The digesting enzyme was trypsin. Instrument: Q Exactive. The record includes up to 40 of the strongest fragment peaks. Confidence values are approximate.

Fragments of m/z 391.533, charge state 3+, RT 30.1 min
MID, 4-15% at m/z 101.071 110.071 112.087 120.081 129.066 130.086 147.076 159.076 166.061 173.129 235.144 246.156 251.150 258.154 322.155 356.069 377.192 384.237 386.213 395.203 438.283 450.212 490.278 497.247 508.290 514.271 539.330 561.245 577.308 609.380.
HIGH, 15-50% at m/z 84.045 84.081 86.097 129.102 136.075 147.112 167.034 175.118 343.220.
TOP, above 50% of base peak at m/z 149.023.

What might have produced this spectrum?
LHGSLSQQM[+15.9949]R
ID confidence: 99%
Could also be: none found

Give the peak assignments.
Imm-L/I at 86.097, y1 at 175.118, Imm-Q-NH3 at 84.045, Imm-H at 110.071, y3-CH4SO at 386.213, y3 at 450.212, b2 at 251.150, b4-H2O at 377.192, b4 at 395.203, Imm-Q at 101.071, b6-H2O at 577.308, y2 at 322.155, b5 at 508.290, y4-CH4SO at 514.271, b5-H2O at 490.278, y4-NH3 at 561.245, y2-CH4SO at 258.154, Imm-R-NH3 at 112.087

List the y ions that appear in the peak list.
y1, y2 and y3.

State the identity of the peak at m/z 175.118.
The peak at m/z 175.118 is the ion y1, which here means the last residue (R), charge 1+.